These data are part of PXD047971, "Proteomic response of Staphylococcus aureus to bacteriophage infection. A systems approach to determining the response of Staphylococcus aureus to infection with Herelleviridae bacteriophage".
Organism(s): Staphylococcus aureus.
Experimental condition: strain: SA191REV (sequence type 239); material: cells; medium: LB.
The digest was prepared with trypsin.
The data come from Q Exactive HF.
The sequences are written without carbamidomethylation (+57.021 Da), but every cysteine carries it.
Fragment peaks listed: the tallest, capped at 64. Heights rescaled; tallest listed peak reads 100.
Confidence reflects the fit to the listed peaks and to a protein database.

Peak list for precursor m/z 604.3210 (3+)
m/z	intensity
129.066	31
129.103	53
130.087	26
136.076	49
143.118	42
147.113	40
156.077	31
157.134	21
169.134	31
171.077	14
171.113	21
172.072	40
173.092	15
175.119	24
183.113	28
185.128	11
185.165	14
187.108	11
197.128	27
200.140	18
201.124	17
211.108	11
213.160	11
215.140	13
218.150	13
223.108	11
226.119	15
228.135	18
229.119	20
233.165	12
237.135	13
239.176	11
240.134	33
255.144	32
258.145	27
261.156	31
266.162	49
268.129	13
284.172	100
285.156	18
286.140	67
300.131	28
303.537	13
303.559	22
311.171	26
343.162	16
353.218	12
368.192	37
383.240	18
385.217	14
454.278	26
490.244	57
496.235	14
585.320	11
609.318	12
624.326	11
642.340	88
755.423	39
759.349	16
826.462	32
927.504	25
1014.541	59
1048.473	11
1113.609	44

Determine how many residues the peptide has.
Residue count: 19.

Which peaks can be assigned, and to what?
129.066,b2
129.103,y1-18
130.087,y1-17
147.113,y1
266.162,y2-18
284.172,y2
285.156,internal NGI
286.140,internal GID
300.131,b4
343.162,internal GIDG
383.240,y3
454.278,y4
585.320,y5
642.340,y6
755.423,y7
826.462,y8
927.504,y9
1014.541,y10
1113.609,y11

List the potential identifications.
GANGIDGIVSTALGMAVHK
Estimated confidence: 99%
Lower-ranked matches: none in contention

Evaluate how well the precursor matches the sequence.
Calc. m/z 604.3208, error +0.2 ppm.

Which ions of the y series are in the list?
y1, y2, y3, y4, y5, y6, y7, y8, y9, y10 and y11.